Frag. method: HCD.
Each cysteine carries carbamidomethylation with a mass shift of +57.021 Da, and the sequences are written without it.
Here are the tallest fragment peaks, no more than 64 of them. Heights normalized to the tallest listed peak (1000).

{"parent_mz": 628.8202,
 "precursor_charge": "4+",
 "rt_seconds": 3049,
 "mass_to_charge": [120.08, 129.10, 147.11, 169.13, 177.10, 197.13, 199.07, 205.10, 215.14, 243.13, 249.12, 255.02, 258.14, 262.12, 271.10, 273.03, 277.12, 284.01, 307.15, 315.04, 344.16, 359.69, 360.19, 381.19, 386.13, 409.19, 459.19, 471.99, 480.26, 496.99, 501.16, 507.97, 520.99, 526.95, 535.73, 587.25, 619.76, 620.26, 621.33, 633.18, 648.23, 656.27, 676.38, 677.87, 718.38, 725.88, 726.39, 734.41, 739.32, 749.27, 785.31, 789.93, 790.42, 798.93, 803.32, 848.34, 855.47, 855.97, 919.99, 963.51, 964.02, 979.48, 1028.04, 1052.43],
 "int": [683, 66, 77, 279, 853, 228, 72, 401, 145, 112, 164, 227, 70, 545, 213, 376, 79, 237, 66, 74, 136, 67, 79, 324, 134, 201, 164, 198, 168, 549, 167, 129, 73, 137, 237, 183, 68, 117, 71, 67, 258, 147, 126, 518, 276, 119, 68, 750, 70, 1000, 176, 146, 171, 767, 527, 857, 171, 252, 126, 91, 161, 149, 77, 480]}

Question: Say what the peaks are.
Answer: [(147.11, "y(1)"), (621.33, "y(5)"), (718.38, "y(6)"), (359.69, "y(6)²⁺"), (677.87, "y(11)²⁺"), (734.41, "y(12)²⁺"), (798.93, "y(13)²⁺"), (855.47, "y(14)²⁺"), (919.99, "y(15)²⁺"), (963.51, "y(16)²⁺"), (197.13, "b(2)"), (344.16, "b(3)"), (459.19, "b(4)"), (587.25, "b(6)"), (803.32, "b(8)"), (129.10, "y(1)-H2O"), (258.14, "y(2)-H2O"), (789.93, "y(13)-H2O²⁺"), (790.42, "y(13)-NH3²⁺"), (656.27, "b(7)-H2O"), (785.31, "b(8)-H2O"), (169.13, "a(2)"), (120.08, "imm. F"), (855.97, "y(14)²⁺ iso1"), (964.02, "y(16)²⁺ iso1")]

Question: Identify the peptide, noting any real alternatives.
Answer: PVM(ox)DGASEIELVFRPHPTLMEK
Posterior probability: 99%

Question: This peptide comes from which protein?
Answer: E3 ubiquitin-protein ligase RING2 (RNF2, Q99496), residues 218 to 239.